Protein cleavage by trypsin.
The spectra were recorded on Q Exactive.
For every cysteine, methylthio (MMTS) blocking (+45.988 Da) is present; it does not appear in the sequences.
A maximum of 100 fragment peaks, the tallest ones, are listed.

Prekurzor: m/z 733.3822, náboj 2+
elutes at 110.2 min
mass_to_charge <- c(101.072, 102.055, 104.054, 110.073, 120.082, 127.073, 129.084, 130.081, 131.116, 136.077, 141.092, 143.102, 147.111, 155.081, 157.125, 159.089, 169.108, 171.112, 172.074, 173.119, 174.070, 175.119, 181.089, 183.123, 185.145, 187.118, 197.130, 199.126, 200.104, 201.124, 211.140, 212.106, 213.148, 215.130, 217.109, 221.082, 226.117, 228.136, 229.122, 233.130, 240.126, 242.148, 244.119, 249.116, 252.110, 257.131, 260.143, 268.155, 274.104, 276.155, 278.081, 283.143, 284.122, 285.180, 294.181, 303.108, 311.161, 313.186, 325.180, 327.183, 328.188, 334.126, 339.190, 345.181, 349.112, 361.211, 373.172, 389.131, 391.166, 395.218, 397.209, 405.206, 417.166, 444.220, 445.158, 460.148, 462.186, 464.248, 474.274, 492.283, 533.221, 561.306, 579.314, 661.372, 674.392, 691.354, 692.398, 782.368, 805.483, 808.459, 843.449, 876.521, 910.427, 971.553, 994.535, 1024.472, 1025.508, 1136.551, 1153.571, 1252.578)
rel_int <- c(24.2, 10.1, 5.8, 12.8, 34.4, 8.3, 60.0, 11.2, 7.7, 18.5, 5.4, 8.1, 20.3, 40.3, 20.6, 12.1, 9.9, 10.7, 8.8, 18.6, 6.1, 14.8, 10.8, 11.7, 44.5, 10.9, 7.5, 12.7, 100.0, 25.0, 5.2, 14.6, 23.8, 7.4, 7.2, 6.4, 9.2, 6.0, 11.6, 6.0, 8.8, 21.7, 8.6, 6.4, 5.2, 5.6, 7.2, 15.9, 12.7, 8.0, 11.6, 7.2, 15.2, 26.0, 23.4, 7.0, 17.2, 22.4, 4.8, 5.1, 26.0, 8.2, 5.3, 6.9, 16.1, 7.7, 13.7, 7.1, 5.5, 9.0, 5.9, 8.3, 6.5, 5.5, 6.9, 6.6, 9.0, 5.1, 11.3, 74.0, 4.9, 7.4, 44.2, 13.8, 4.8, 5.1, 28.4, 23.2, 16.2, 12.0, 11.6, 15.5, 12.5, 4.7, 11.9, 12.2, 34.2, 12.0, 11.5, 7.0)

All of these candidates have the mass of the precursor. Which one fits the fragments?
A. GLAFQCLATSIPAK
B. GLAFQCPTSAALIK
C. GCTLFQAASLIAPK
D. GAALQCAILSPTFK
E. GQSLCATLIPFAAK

D, sequence GAALQCAILSPTFK.

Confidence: 99%
Matched peaks: 200.104 (b3), 492.283 (y4), 579.314 (y5), 120.082 (immonium F), 1025.508 (y9), 692.398 (y6), 101.072 (a2), 294.181 (y2), 313.186 (b4), 147.111 (y1), 805.483 (y7), 876.521 (y8), 1136.551 (y10-NH3), 1153.571 (y10), 474.274 (y4-H2O), 462.186 (int. ALQC), 334.126 (int. CAI), 561.306 (y5-H2O), 674.392 (y6-H2O)